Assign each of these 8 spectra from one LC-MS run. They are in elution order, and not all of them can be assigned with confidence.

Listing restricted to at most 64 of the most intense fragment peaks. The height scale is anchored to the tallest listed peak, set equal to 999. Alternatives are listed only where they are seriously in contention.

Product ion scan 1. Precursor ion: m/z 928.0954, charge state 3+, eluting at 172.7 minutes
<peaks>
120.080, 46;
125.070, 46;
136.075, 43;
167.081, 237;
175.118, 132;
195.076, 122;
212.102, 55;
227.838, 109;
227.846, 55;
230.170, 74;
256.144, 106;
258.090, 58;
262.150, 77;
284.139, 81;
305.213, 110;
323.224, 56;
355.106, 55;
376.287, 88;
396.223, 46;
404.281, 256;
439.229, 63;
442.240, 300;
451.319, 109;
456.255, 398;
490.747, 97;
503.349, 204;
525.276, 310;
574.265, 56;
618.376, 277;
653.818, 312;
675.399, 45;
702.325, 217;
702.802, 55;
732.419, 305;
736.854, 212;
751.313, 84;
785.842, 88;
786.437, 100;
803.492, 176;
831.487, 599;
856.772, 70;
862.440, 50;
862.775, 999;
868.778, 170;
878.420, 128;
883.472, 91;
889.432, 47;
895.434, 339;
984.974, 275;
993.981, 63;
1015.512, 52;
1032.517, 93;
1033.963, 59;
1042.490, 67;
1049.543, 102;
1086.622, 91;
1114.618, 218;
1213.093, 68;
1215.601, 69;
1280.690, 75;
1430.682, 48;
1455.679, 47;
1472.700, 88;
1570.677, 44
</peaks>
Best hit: [TMTpro]-VVN[Deamidated]GGVPWPS[Phospho]PC[Carbamidomethyl]PS[Phospho]PSSRPPSR
Estimated confidence: strong, 90%
Calculated monoisotopic mass: 2781.2672 Da | Intensity explained: 56% | Neutral mass: 2781.264 Da
Peak labels: b6 at 831.49 | y4 at 456.26 | prec-H3PO4+++ at 895.43 | y12-H3PO4++ at 653.82 | y10-H3PO4++ at 525.28 | b5 at 732.42 | y8++ at 442.24 | b3 at 618.38 | b1 at 404.28 | b8 at 1114.62 | b2 at 503.35 | a6 at 803.49 | y1 at 175.12 | intact tag at 305.21 | internal PW-CO at 256.14 | y10-H3PO4 at 1049.54 | a8 at 1086.62 | y8 at 883.47 | y14-H3PO4++ at 785.84 | a1 at 376.29 | internal PW at 284.14 | y2 at 262.15 | b10-H3PO4 at 1280.69 | y4-NH3 at 439.23 | y19-H3PO4++ at 1033.96 | internal PC[Carbamidomethyl] at 258.09 | y10++ at 574.27 | y12++ at 702.80 | b4 at 675.40 | y14-H3PO4 at 1570.68

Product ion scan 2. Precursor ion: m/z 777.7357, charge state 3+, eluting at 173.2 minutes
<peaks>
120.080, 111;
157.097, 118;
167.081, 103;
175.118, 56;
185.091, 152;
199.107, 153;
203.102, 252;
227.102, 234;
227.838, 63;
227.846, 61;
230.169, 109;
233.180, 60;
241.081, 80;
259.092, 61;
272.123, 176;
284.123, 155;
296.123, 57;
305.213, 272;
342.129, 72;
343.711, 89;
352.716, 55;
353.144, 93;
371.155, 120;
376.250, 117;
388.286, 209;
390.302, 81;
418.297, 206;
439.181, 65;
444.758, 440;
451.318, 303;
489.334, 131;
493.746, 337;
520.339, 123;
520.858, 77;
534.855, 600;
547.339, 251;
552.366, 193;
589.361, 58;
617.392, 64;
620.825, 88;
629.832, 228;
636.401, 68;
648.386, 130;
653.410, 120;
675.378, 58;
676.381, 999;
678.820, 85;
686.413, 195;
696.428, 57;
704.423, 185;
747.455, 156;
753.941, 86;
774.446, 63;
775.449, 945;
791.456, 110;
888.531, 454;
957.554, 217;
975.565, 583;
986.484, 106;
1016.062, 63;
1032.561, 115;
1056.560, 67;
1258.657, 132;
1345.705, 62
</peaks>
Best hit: [TMTpro]-IEEVLSPEGSPSK[TMTpro]S[Phospho]PS
Estimated confidence: very strong, 98%
Calculated monoisotopic mass: 2330.1904 Da | Intensity explained: 69% | Neutral mass: 2330.185 Da
Peak labels: b3 at 676.38 | b4 at 775.45 | b6 at 975.57 | b5 at 888.53 | y6-H3PO4++ at 444.76 | y6++ at 493.75 | intact tag at 305.21 | y2 at 203.10 | b2 at 547.34 | internal PE at 227.10 | y10-H3PO4++ at 629.83 | b6-H2O at 957.55 | b1 at 418.30 | y4-H3PO4 at 704.42 | y3-H3PO4 at 272.12 | a4 at 747.46 | internal PEG at 284.12 | internal PE-CO at 199.11 | y2-H2O at 185.09 | y10-H3PO4 at 1258.66 | a3 at 648.39 | internal SK[TMTpro] at 520.34 | internal SPEG at 371.16 | y8-H3PO4 at 1032.56 | y5-H3PO4 at 791.46 | y6 at 986.48 | y10++ at 678.82 | a1 at 390.30 | internal EE-H2O at 241.08 | internal PSK[TMTpro] at 617.39 | b14-H3PO4++ at 1016.06 | b10 at 1345.71 | internal EE at 259.09 | y4-H3PO4++ at 352.72

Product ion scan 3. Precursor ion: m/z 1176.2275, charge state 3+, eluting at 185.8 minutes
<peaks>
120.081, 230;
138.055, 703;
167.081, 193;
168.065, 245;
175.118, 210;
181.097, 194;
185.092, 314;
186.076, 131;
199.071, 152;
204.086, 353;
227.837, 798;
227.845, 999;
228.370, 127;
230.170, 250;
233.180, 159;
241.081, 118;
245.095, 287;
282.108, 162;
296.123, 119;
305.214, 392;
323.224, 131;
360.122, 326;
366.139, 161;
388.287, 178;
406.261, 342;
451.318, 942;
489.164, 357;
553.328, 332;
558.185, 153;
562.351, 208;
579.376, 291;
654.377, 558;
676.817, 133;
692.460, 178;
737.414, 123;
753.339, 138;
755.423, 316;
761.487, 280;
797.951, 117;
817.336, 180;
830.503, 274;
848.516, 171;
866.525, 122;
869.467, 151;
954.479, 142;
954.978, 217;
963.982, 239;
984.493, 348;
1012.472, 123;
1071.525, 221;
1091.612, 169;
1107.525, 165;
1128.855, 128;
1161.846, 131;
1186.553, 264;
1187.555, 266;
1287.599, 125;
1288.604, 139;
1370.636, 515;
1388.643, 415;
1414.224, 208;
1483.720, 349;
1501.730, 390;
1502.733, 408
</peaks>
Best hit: [TMTpro]-TFTTNDSDTTIPM[Oxidation]DESLQFNSS[Phospho]LQK[TMTpro] with an M+2 precursor
Estimated confidence: moderate, 80%
Competing matches: [TMTpro]-TFTTNDSDTTIPM[Oxidation]DES[Phospho]LQFNSSLQK[TMTpro] with an M+2 precursor [very weak, 10%]; [TMTpro]-TFTTNDSDTTIPM[Oxidation]DESLQFNS[Phospho]SLQK[TMTpro] with an M+2 precursor [very weak, 5%]
Same sequence; the site is what is uncertain.
Neutral mass: 3525.661 Da (M+2 peak)
Peak labels for the first candidate: y1 at 451.32 | b3 at 654.38 | b10-H2O at 1370.64 | b10 at 1388.64 | b11 isotope at 1502.73 | intact tag at 305.21 | b11 at 1501.73 | internal PM[Oxidation]DE at 489.16 | b11-H2O at 1483.72 | b6 at 984.49 | b1 at 406.26 | b2 at 553.33 | internal PM[Oxidation]D at 360.12 | b4 at 755.42 | y2 at 579.38 | y4-H3PO4 at 761.49 | b8 isotope at 1187.56 | b8 at 1186.55 | F immonium at 120.08 | b7 at 1071.53 | y2-NH3 at 562.35 | y3 at 692.46 | y5-H3PO4 at 848.52 | b5 at 869.47 | b9 isotope at 1288.60 | b9 at 1287.60 | y14++ at 1012.47 | b4-H2O at 737.41

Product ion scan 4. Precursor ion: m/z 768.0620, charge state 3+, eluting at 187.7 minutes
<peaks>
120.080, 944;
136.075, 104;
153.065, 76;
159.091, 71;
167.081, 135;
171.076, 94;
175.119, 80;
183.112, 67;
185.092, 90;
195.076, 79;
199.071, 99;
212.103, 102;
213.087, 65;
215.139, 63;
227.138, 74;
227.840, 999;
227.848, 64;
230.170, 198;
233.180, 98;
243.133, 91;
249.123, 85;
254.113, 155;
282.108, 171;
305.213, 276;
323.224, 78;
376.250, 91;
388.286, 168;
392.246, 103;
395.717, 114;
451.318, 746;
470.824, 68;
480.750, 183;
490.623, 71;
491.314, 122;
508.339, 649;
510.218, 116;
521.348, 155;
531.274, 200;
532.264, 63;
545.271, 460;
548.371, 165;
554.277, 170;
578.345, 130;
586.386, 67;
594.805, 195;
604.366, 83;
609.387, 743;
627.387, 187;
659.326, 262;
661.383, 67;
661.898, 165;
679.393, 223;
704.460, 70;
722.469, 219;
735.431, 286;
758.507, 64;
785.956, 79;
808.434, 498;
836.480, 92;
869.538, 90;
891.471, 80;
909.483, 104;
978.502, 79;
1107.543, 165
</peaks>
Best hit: [TMTpro]-SVSTETS[Phospho]EVEFLTGK[TMTpro]
Estimated confidence: strong, 95%
Calculated monoisotopic mass: 2301.1638 Da | Intensity explained: 45% | Neutral mass: 2301.164 Da
Peak labels: F immonium at 120.08 | y1 at 451.32 | y3 at 609.39 | y2 at 508.34 | b5 at 808.43 | intact tag at 305.21 | b4 at 679.39 | y4 at 722.47 | b8-H3PO4 at 1107.54 | b3 at 578.35 | b2 at 491.31 | b6 at 909.48 | b1 at 392.25 | y5 at 869.54 | b6-H2O at 891.47 | b7-H3PO4 at 978.50 | y4-H2O at 704.46 | b4-H2O at 661.38 | internal LT at 215.14

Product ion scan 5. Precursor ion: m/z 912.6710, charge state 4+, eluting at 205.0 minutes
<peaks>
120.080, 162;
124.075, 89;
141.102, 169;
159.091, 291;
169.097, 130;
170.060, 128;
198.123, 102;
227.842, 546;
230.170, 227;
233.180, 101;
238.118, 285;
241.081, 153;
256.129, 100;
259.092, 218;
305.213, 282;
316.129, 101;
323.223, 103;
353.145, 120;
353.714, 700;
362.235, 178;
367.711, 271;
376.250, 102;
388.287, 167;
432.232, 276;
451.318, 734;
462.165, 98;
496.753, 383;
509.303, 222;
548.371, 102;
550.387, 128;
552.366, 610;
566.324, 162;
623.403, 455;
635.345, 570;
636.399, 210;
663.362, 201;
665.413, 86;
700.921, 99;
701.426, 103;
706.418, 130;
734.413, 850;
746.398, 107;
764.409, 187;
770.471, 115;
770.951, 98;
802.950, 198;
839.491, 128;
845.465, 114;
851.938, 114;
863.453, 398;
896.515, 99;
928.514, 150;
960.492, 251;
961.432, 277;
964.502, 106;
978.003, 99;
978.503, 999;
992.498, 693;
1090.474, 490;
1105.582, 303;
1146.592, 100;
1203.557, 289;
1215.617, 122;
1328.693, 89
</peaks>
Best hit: [TMTpro]-GFGS[Phospho]VEELC[Carbamidomethyl]TNS[Phospho]SLGM[Oxidation]EK[TMTpro]S[Phospho]FATK[TMTpro]
Estimated confidence: weak, 45%
Competing matches: [TMTpro]-GFGS[Phospho]VEELC[Carbamidomethyl]TNSS[Phospho]LGM[Oxidation]EK[TMTpro]S[Phospho]FATK[TMTpro] [very weak, 35%]; [TMTpro]-GFGS[Phospho]VEELC[Carbamidomethyl]T[Phospho]NSSLGM[Oxidation]EK[TMTpro]S[Phospho]FATK[TMTpro] [very weak, 15%]
Same sequence; the site is what is uncertain.
Neutral mass: 3646.655 Da
Peak labels for the first candidate: b5-H3PO4 at 734.41 | y1 at 451.32 | b7-H3PO4 at 992.50 | y2 at 552.37 | b4-H3PO4 at 635.35 | b7 at 1090.47 | y3 at 623.40 | b6-H3PO4 at 863.45 | b8-H3PO4 at 1105.58 | b8 at 1203.56 | intact tag at 305.21 | b6 at 961.43 | b2 at 509.30 | internal EE at 259.09 | y6-H3PO4++ at 636.40 | y9-H3PO4++ at 802.95 | b1 at 362.24 | b3 at 566.32 | F immonium at 120.08 | internal EE-H2O at 241.08 | y5-H3PO4 at 839.49 | y4 at 770.47 | y9++ at 851.94 | y7-H3PO4++ isotope at 701.43 | y7-H3PO4++ at 700.92

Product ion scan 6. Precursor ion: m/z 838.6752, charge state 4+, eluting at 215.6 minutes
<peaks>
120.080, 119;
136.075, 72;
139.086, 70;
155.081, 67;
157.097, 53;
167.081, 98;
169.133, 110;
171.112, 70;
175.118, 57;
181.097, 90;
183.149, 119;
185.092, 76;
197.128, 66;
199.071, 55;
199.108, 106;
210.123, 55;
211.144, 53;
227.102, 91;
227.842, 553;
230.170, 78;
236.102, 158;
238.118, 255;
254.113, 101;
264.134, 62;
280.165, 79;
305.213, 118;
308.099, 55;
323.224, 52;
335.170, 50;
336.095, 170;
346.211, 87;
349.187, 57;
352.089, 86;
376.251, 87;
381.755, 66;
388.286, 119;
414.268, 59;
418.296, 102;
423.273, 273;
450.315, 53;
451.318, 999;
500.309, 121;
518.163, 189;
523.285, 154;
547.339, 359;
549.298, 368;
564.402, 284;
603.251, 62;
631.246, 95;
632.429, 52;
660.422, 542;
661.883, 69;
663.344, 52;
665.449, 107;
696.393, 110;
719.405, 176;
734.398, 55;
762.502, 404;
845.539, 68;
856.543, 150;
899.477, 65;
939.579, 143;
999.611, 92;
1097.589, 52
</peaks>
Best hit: [TMTpro]-IEIPVT[Phospho]PTGQSVPSS[Phospho]PSIPGT[Phospho]PTLK[TMTpro]
Estimated confidence: weak, 45%
Competing matches: [TMTpro]-IEIPVT[Phospho]PTGQSVPS[Phospho]SPSIPGT[Phospho]PTLK[TMTpro] [very weak, 10%]; [TMTpro]-IEIPVT[Phospho]PTGQS[Phospho]VPSSPSIPGT[Phospho]PTLK[TMTpro] [very weak, 10%]; [TMTpro]-IEIPVT[Phospho]PTGQSVPSSPS[Phospho]IPGT[Phospho]PTLK[TMTpro] [very weak, 10%]; another sequence or form [very weak, 25%]
Same sequence; the site is what is uncertain.
Neutral mass: 3350.672 Da
Peak labels for the first candidate: y1 at 451.32 | b3 at 660.42 | y4 at 762.50 | y7++ at 549.30 | b2 at 547.34 | y2 at 564.40 | y5-H3PO4++ at 423.27 | internal PGT[Phospho] at 336.10 | b5 at 856.54 | b6-H3PO4 at 939.58 | y7-H3PO4++ at 500.31 | internal IP-CO at 183.15 | intact tag at 305.21 | internal PV-CO at 169.13 | y3 at 665.45 | internal PT at 199.11 | b1 at 418.30 | internal PS-H2O at 167.08 | y7-H3PO4 at 999.61 | internal PT-H2O at 181.10 | internal PSS[Phospho] at 352.09 | internal PS at 185.09 | internal PT-CO at 171.11 | y5-H3PO4 at 845.54 | internal PG at 155.08 | y4++ at 381.76 | internal PV at 197.13 | internal PS-CO at 157.10 | internal IP at 211.14 | a3 at 632.43 | y7 at 1097.59

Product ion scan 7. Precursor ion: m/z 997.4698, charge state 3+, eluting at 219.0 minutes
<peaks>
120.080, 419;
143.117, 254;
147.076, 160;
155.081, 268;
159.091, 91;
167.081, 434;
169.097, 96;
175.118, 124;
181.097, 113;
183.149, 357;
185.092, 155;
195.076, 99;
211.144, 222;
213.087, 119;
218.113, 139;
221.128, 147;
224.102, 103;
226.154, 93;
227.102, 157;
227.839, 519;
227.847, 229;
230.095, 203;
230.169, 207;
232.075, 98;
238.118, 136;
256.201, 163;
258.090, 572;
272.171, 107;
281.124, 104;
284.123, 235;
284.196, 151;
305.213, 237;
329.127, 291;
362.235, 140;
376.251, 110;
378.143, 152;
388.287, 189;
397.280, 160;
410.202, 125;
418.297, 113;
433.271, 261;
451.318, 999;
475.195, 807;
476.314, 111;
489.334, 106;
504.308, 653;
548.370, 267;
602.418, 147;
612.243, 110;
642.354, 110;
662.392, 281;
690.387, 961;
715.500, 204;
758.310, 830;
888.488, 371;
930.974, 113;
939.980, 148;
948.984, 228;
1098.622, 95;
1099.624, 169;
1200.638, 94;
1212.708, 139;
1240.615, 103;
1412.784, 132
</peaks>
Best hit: [TMTpro]-GAAWPTPILAESQADS[Phospho]PGVPGEPC[Carbamidomethyl]AQ
Estimated confidence: moderate, 75%
Competing matches: [TMTpro]-GAAWPTPILAES[Phospho]QADSPGVPGEPC[Carbamidomethyl]AQ [very weak, 15%]
Same sequence; the site is what is uncertain.
Neutral mass: 2989.388 Da
Peak labels for the first candidate: b4 at 690.39 | y7 at 758.31 | y4 at 475.20 | b3 at 504.31 | b6 at 888.49 | internal PC[Carbamidomethyl]A at 329.13 | a4 at 662.39 | b2 at 433.27 | intact tag at 305.21 | internal PGE at 284.12 | y1 at 147.08 | y3 at 378.14 | b1 at 362.24 | y2 at 218.11 | a3 at 476.31 | internal PGEPC[Carbamidomethyl]A at 612.24 | b8 at 1098.62 | W immonium at 159.09

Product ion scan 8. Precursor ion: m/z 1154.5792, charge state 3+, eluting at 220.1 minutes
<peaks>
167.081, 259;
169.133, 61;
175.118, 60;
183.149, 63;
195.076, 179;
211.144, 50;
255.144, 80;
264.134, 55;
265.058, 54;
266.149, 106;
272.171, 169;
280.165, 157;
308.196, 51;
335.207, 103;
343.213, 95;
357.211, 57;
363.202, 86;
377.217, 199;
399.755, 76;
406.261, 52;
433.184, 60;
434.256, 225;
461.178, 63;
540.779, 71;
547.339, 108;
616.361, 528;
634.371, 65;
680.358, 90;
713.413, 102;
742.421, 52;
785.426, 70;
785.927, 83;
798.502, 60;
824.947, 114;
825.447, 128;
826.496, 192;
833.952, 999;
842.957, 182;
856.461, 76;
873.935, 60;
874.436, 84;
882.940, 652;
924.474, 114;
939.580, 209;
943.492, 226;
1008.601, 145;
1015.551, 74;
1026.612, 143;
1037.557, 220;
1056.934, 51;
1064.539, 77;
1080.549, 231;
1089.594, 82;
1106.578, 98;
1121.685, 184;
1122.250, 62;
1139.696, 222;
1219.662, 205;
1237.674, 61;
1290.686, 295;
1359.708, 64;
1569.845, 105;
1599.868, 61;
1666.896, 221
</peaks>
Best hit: [TMTpro]-ELS[Phospho]PLISLPS[Phospho]PVPPLS[Phospho]PIHSNQQTLPR
Estimated confidence: very strong, 99%
Calculated monoisotopic mass: 3460.7134 Da | Intensity explained: 71% | Neutral mass: 3460.716 Da
Peak labels: y15-H3PO4++ at 833.95 | y15++ at 882.94 | b3-H3PO4 at 616.36 | y11 at 1290.69 | y9 at 1080.55 | y8 at 943.49 | b1 at 434.26 | b8-H3PO4 at 1139.70 | y15-H3PO4 at 1666.90 | b6 at 1037.56 | b6-H3PO4 at 939.58 | b8-H2O at 1219.66 | b5-H3PO4 at 826.50 | y2 at 272.17 | b7-H3PO4 at 1026.61 | b5 at 924.47 | b2 at 547.34 | y14-H3PO4 at 1569.85 | b4-H3PO4 at 713.41 | b7-H2O at 1106.58 | y12-H3PO4++ at 680.36 | y6-NH3++ at 363.20 | y15-H2O++ isotope at 874.44 | y14-H3PO4++ isotope at 785.93 | y2-NH3 at 255.14 | y7 at 856.46 | y9++ at 540.78 | y14-H3PO4++ at 785.43 | y12-H3PO4 at 1359.71 | internal PL-CO at 183.15 | internal PS[Phospho]PV at 461.18 | b8 at 1237.67 | b12-H3PO4 at 1599.87 | y1 at 175.12 | y15-H2O++ at 873.94 | internal S[Phospho]P at 265.06 | a1 at 406.26 | y6 at 742.42 | internal PPL at 308.20 | internal PL at 211.14

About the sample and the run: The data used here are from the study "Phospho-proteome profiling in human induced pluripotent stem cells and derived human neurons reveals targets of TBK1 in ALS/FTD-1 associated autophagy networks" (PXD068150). Sample origin: Homo sapiens. Digestion enzyme: trypsin. Dissociation method: HCD.